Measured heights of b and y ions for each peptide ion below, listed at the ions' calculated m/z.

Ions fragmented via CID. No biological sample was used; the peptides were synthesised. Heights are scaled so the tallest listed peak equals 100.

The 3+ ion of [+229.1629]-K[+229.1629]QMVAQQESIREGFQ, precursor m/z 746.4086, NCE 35
294.145 14 y2+
318.659 2 y5++
351.166 2 y3+
358.247 21 b2++
423.767 50 b3++
473.301 69 b4++
480.209 2 y4+
508.820 60 b5++
572.849 64 b6++
587.428 45 b1+
611.297 5 y10++
636.310 84 y5+
636.879 33 b7++
646.815 3 y11++
701.400 100 b8++
715.487 62 b2+
761.870 3 y13++
801.458 24 b10++
825.899 7 y14++
836.426 53 y7+
846.527 7 b3+
879.508 14 b11++
944.030 12 b12++
945.596 29 b4+
965.469 43 y8+
972.540 48 b13++
1016.633 22 b5+
1046.075 53 b14++
1093.527 28 y9+
1144.691 10 b6+
1221.586 14 y10+
1292.623 24 y11+
1391.691 7 y12+
1401.792 2 b8+
1522.732 2 y13+

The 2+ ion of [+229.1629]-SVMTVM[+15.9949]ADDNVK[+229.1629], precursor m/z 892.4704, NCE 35
317.202 13 b1+
376.276 39 y1+
416.271 24 b2+
475.344 9 y2+
519.260 3 y7++
547.311 31 b3+
589.387 100 y3+
648.359 25 b4+
684.839 2 y10++
704.414 77 y4+
734.373 2 y11++
747.427 44 b5+
819.441 17 y5+
894.463 1 b6+
965.500 8 b7+
1037.513 28 y7+
1080.527 36 b8+
1136.582 14 y8+
1195.554 47 b9+
1237.630 20 y9+
1309.597 5 b10+
1368.670 14 y10+
1408.665 19 b11+
1467.739 5 y11+

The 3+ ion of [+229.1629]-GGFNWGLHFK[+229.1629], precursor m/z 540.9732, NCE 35
330.705 61 y3++
376.276 41 y1+
387.247 9 y4++
415.758 9 y5++
491.282 4 b3+
508.798 6 y6++
523.344 100 y2+
549.788 27 b8++
605.324 13 b4+
623.322 13 b9++
660.403 36 y3+
773.487 3 y4+
791.404 5 b5+
830.509 5 y5+
848.425 31 b6+
961.509 54 b7+

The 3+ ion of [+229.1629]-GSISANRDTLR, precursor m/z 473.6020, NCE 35
175.119 20 y1+
252.642 1 y4++
287.192 4 b1+
288.203 5 y2+
330.693 3 y5++
374.224 15 b2+
387.714 2 y6++
389.251 46 y3+
423.233 3 y7++
458.264 25 b7++
466.749 7 y8++
487.308 23 b3+
504.278 16 y4+
515.778 100 b8++
523.291 3 y9++
566.807 40 y10++
574.340 17 b4+
622.843 62 b10++
645.377 13 b5+
660.379 1 y5+
759.420 5 b6+
915.521 4 b7+

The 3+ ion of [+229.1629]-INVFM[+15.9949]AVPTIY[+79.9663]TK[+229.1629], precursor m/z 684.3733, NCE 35
376.276 3 y1+
417.222 3 y4++
477.323 2 y2+
516.272 100 y6++
556.366 2 b3+
565.807 3 y7++
601.325 1 y8++
674.843 3 y9++
703.434 2 b4+
720.353 7 y3+
833.437 1 y4+
850.469 1 b5+
921.507 8 b6+
934.485 1 y5+
1020.575 37 b7+
1031.538 21 y6+

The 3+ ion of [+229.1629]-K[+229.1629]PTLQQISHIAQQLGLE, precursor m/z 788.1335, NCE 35
431.250 5 y4+
513.839 5 b5++
559.309 42 y5+
577.869 11 b6++
587.428 11 b1+
634.411 26 b7++
668.865 11 y12++
677.927 26 b8++
687.367 11 y6+
732.894 21 y13++
746.456 53 b9++
758.404 11 y7+
802.998 53 b10++
838.517 84 b11++
839.960 11 y15++
888.486 11 y16++
902.546 90 b12++
966.575 84 b13++
1023.117 58 b14++
1051.628 100 b15++
1095.579 5 y10+
1108.170 11 b16++

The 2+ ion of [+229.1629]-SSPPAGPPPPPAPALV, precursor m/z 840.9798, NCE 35
317.202 2 b1+
399.260 34 y4+
404.234 10 b2+
567.350 2 y6+
664.403 8 y7+
669.377 21 b5+
726.398 100 b6+
761.456 12 y8+
823.451 18 b7+
858.508 12 y9+
920.504 9 b8+
955.561 39 y10+
1012.583 16 y11+
1017.557 6 b9+
1114.609 3 b10+
1277.725 8 y14+
1282.699 85 b12+
1364.757 2 y15+